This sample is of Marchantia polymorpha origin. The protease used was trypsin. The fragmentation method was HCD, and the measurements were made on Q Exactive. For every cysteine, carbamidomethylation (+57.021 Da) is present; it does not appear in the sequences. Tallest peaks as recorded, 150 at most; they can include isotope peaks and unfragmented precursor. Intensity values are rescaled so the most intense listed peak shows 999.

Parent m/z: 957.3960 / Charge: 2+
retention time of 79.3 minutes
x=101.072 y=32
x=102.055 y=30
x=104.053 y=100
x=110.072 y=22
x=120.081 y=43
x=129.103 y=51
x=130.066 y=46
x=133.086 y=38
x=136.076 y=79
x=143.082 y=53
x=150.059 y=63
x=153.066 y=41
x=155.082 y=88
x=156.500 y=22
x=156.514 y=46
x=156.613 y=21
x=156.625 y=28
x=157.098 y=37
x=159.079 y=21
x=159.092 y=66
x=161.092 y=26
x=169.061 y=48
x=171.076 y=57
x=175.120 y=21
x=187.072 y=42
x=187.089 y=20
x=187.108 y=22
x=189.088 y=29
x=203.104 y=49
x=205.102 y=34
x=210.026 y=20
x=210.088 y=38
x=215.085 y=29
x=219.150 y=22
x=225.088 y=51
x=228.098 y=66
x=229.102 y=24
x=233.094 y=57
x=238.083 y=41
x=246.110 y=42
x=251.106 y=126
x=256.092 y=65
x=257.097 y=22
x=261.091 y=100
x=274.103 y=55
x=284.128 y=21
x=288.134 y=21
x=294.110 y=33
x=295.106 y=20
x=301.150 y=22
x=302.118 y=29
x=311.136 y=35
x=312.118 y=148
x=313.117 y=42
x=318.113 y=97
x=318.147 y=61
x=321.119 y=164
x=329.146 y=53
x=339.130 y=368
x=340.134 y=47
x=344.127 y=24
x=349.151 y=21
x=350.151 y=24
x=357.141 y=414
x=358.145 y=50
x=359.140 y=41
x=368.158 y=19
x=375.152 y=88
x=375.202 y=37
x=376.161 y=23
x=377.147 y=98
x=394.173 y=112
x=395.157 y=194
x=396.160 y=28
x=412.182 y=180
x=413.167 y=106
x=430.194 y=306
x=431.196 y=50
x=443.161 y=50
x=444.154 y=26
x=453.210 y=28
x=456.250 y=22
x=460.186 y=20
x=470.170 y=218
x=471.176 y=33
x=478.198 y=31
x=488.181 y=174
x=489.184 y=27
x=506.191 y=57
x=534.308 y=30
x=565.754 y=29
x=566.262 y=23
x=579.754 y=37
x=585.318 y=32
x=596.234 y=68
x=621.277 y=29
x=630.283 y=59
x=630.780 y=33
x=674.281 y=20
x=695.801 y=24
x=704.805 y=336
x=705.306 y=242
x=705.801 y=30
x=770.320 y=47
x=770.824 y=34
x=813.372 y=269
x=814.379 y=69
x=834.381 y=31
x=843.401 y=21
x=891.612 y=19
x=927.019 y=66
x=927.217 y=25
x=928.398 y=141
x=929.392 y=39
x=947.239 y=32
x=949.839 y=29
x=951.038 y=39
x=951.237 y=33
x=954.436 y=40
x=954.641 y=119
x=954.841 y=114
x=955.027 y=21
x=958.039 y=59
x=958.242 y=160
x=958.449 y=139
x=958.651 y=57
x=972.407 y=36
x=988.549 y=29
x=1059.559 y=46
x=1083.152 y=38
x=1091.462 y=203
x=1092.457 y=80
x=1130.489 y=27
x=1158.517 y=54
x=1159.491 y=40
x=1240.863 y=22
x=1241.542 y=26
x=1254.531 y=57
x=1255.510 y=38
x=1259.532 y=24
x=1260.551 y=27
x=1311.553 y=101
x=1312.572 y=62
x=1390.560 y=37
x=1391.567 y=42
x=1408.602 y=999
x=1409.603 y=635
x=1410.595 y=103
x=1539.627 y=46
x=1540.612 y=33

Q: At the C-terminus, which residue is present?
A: Methionine, i.e. M.

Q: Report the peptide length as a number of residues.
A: It has 16 residues.

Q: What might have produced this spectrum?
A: EGSTMPGYYDGRYWTM (0.99)

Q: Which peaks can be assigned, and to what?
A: [(1408.602, "y11"), (1409.603, "y11 iso1"), (357.141, "b4-H2O"), (704.805, "y11 2+"), (813.372, "y6"), (705.306, "y11 2+ iso1"), (1091.462, "y8"), (488.181, "b5-H2O"), (928.398, "y7"), (251.106, "y2"), (1410.595, "y11 iso2"), (1311.553, "y10"), (104.053, "Imm-M"), (377.147, "int(GSTM)"), (155.082, "int(PG)"), (375.152, "b4"), (1092.457, "y8 iso1"), (136.076, "Imm-Y"), (814.379, "y6 iso1"), (596.234, "int(PGYYD)"), (159.092, "Imm-W"), (256.092, "b3-H2O"), (150.059, "y1"), (318.147, "int(PGY)"), (506.191, "b5"), (233.094, "y2-H2O"), (1254.531, "y9"), (171.076, "int(ST-H2O)"), (274.103, "b3"), (358.145, "b4-H2O iso1"), (169.061, "b2-H2O"), (770.320, "y12 2+"), (1539.627, "y12"), (187.072, "b2"), (246.110, "a3"), (1391.567, "y11-NH3"), (770.824, "y12 2+ iso1"), (478.198, "a5"), (705.801, "y11 2+ iso2"), (102.055, "a1"), (189.088, "int(ST)"), (489.184, "b5-H2O iso1"), (161.092, "int(ST-CO)"), (350.151, "int(YW)"), (695.801, "y11-H2O 2+"), (229.102, "int(MP)"), (257.097, "b3-H2O iso1"), (159.079, "a2"), (288.134, "int(WT)")]